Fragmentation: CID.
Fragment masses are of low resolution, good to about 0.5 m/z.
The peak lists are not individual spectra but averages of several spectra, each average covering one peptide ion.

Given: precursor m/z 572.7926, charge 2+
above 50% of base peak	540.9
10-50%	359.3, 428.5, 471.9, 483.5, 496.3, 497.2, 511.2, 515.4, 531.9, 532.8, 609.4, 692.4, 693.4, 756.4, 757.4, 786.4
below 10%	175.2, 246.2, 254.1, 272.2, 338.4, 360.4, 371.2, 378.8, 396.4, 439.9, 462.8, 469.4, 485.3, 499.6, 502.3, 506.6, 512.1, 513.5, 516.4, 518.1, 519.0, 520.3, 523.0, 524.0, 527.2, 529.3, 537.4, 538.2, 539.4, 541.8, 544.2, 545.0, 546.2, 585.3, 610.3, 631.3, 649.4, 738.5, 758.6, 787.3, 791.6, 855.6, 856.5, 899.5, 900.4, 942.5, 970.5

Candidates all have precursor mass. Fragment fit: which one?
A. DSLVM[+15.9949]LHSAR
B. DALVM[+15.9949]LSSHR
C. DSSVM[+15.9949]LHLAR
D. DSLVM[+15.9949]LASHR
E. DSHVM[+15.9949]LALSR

Which one? C, DSSVM[+15.9949]LHLAR. The b and y ion matches total 8 for A, 5 for B, 17 for C, 6 for D and 6 for E.

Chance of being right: 99%
Annotation: y2 = 246.2, b3-H2O = 272.2, y3 = 359.3, y3 isotope = 360.4, b4-H2O = 371.2, y6++ = 378.8, y7++ = 428.5, y8++ = 471.9, y4 = 496.3, y4 isotope = 497.2, y9++ = 515.4, y5 = 609.4, y5 isotope = 610.3, b6-H2O = 631.3, b6 = 649.4, y6-H2O = 738.5, y6 = 756.4, y6 isotope = 757.4, b7 = 786.4, b7 isotope = 787.3, y7 = 855.6, y7 isotope = 856.5, b8 = 899.5, b8 isotope = 900.4, b9 = 970.5